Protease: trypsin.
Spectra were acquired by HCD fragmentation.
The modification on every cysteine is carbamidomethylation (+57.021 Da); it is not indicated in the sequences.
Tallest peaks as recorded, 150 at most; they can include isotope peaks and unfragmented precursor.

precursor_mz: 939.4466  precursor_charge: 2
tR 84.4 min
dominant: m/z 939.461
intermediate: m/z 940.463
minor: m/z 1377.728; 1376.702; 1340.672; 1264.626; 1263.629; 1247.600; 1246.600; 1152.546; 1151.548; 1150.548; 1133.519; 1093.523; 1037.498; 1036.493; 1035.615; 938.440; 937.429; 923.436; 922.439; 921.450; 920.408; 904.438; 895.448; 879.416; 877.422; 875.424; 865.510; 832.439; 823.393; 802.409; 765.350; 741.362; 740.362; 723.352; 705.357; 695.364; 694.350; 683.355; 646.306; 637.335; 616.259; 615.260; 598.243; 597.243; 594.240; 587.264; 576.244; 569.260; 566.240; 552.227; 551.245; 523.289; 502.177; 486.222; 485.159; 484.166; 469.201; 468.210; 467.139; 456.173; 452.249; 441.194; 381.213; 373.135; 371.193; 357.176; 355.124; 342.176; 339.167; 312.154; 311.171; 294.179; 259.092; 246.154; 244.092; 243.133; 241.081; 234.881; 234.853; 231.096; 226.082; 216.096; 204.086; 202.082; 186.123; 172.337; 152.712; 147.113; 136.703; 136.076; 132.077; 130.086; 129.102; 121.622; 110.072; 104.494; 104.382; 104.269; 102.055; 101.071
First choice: EENEILNVNEGNAASFK [near certain, 99%]
Formula: C79H124N22O31 | Calculated monoisotopic mass: 1876.8803 Da | Matched intensity: 32% | Bond coverage: 15 of 16 | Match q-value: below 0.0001 | Residues whose order the peaks leave open: none
What each peak is: y12 at 1263.63, y11 at 1150.55, y9 at 937.43, y12 M+1 at 1264.63, internal EN at 244.09, b4-H2O at 484.17, y11 M+1 at 1151.55, b3-H2O at 355.12, b4 at 502.18, y10 at 1036.49, internal NEI at 357.18, y7 at 694.35, y9 M+1 at 938.44, y3 at 381.21, y13 at 1376.70, b3 at 373.14, y11-NH3 at 1133.52, y8 at 823.39, b5 at 615.26, b2-H2O at 241.08, y1 at 147.11, internal EN-H2O at 226.08, b2 at 259.09, y10 M+1 at 1037.50, y12-NH3 at 1246.60, internal NEI-H2O at 339.17, y4 at 452.25, y9-NH3 at 920.41, y1-H2O at 129.10, y12-NH3 M+1 at 1247.60, a5 at 587.26, internal ENEI at 486.22, a1 at 102.06, y2 at 294.18, internal EI at 243.13, y11 M+2 at 1152.55, y5 at 523.29, y6 at 637.34, internal EN-CO at 216.10, y1-NH3 at 130.09, b5 M+1 at 616.26, a2 at 231.10